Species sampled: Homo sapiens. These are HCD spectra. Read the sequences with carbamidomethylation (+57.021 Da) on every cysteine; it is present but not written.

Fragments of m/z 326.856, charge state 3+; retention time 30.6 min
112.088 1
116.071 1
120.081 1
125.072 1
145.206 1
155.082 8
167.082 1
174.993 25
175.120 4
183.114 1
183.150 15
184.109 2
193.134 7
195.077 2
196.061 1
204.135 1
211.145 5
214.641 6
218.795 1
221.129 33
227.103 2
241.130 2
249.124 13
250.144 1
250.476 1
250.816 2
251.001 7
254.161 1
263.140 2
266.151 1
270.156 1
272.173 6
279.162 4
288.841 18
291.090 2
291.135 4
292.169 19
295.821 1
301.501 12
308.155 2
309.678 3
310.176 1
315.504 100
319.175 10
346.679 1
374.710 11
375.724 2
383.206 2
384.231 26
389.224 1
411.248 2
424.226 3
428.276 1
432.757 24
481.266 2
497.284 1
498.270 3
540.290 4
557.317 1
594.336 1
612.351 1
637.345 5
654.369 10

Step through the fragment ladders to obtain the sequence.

Since the precursor at m/z 326.856 has charge 3+, its neutral mass is 977.546 Da.

y ions read from the C-terminal end; the starting point is water plus a proton (19.018):
y1 175.120: +156.102 = R
y2 272.173: +97.053 = P
y3 428.276: +156.103 = R
y4 557.317: +129.041 = E
y5 654.369: +97.052 = P
From the end of the y ladder to the whole peptide (MH+): 324.18 = an unread stretch

These steps get as far as [324.18]PERPR, leaving the gaps open.

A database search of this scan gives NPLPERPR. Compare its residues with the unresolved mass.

324.18: NPL, 324.180 by calculation
The peptide's calculated mass is 977.541 Da.

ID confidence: very high
Annotation:
384.231	y6 2+
432.757	y7 2+
288.841	y7 3+
319.175	y5-NH3 2+
654.369	y5
272.173	y2
214.641	y3 2+
637.345	y5-NH3
279.162	y4 2+
175.120	y1
540.290	y4-NH3
383.206	int(PER)
195.077	b2-NH3
184.109	a2
411.248	y3-NH3
270.156	y4-H2O 2+
428.276	y3
557.317	y4
112.088	imm(R-NH3)
254.161	y2-H2O
218.795	y5 3+